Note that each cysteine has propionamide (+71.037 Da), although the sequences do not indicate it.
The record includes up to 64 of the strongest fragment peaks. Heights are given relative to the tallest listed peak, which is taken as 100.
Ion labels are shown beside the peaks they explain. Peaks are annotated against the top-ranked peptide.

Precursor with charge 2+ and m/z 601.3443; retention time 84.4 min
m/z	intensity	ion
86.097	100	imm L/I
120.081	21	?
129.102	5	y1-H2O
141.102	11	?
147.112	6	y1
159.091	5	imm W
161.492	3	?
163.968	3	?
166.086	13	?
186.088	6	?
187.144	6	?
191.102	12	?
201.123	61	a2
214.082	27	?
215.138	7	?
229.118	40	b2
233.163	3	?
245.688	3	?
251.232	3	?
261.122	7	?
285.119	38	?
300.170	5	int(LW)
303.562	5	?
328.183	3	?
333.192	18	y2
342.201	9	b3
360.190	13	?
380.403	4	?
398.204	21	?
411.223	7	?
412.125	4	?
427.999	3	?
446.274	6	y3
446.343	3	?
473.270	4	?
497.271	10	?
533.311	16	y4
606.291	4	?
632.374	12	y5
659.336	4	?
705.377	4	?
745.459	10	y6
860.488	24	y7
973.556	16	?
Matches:
1. DLIDLVSLWK | almost certain, 99%
Elemental formula: C57H92N12O16; Error: -1.1 ppm; Matched intensity: 54%; Cleavages seen: 8 of 9; From protein: F-box only protein 6 (FBXO6, Q3SX24); Location: 39-48; Species: Bos taurus; Measured neutral mass: 1200.674 Da; Order not fixed by the main ion series: D1-L2

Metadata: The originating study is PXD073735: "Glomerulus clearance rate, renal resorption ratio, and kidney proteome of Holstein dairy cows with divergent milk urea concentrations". The sample is from Bos taurus. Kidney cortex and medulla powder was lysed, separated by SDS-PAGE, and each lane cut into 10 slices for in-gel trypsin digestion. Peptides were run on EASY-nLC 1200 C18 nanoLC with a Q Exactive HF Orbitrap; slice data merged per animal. Experimental condition: strain: German Holstein; material: kidney cortex and medulla; medium: total mixed ration, 15% crude protein. Cleaved with trypsin. Measurements were performed with Q Exactive HF as the instrument.